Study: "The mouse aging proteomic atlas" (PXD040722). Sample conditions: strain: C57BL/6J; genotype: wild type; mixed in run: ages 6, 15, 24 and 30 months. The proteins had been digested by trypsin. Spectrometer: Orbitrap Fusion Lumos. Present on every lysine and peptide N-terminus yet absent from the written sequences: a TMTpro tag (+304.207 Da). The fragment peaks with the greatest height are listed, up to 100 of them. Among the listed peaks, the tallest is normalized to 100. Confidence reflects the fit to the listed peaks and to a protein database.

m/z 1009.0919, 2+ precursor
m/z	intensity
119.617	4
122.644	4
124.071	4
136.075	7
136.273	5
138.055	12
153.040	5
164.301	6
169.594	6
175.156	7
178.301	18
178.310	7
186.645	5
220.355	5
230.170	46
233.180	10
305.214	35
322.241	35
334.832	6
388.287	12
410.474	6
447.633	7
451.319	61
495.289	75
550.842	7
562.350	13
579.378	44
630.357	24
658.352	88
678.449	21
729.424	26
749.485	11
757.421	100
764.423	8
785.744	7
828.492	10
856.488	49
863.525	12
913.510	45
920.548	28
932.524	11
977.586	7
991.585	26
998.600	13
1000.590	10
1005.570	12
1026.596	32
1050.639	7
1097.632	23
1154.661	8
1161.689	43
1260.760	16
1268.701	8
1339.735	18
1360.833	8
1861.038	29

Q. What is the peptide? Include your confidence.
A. W[+3.9949]YVVGLAGNAVQK [0.90]

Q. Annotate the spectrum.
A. 451.319 = y1 | 579.378 = y2 | 678.449 = y3 | 749.485 = y4 | 863.525 = y5 | 920.548 = y6 | 991.585 = y7 | 1161.689 = y9 | 1260.760 = y10 | 495.289 = b1 | 658.352 = b2 | 757.421 = b3 | 856.488 = b4 | 913.510 = b5 | 1026.596 = b6 | 1097.632 = b7 | 1154.661 = b8 | 1268.701 = b9 | 1339.735 = b10 | 562.350 = y2-NH3 | 630.357 = a2 | 729.424 = a3 | 828.492 = a4 | 998.600 = a6 | 136.075 = Y immonium | 305.214 = tag ion

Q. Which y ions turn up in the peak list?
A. y1, y2, y3, y4, y5, y6, y7, y9 and y10.

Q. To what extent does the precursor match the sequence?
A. The calculated m/z equals 1009.0899; accordingly, the error equals +1.9 ppm.

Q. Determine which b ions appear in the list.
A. b1, b2, b3, b4, b5, b6, b7, b8, b9 and b10.